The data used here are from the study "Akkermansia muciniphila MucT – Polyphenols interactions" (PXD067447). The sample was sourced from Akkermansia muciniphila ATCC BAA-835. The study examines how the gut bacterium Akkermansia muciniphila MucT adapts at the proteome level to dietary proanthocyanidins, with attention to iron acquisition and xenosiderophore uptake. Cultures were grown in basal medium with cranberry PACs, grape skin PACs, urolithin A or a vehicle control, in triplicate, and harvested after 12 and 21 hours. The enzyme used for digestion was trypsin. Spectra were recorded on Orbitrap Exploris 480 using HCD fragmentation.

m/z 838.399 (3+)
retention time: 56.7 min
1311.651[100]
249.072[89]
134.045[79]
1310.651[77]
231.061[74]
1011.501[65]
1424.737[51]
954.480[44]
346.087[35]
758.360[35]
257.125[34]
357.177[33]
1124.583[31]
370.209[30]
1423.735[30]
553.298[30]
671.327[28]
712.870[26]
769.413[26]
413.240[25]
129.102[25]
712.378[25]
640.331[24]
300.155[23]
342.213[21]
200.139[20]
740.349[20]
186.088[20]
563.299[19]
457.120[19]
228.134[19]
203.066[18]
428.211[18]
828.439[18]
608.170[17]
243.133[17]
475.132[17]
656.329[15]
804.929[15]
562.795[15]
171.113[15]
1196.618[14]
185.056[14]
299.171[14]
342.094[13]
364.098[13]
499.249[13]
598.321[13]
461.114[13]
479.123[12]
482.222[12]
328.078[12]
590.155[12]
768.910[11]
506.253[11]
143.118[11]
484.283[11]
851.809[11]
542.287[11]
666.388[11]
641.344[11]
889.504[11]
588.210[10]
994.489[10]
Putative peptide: LGLEEESPVGLADLIAANIEDDDD
Confidence: firm
Modified residues: none
Formula: C106H169N25O45
Monoisotopic mass: 2512.1704 Da
Backbone bonds with an ion: 15 of 23
Species: Akkermansia muciniphila
Residues whose order the peaks leave open: L1-G2, L3-E4, P8-V9, A12-D13, I15-I19
Assigned peaks: [(134.045, "y1"), (143.118, "a2"), (171.113, "b2"), (186.088, "internal AN"), (200.139, "internal NI-CO"), (228.134, "internal NI"), (231.061, "y2-H2O"), (243.133, "internal LE"), (249.072, "y2"), (257.125, "internal AAN"), (299.171, "internal ANI"), (300.155, "internal GLE"), (346.087, "y3-H2O"), (357.177, "internal NIE"), (364.098, "y3"), (370.209, "internal IAAN"), (413.240, "b4"), (461.114, "y4-H2O"), (475.132, "internal EDDD"), (479.123, "y4"), (542.287, "b5"), (553.298, "internal PVGLAD"), (590.155, "y5-H2O"), (608.170, "y5"), (671.327, "b6"), (740.349, "b7-H2O"), (758.360, "b7"), (954.480, "b9"), (1011.501, "b10"), (1124.583, "b11"), (1310.651, "b13"), (1311.651, "b13 M+1"), (1423.735, "b14")]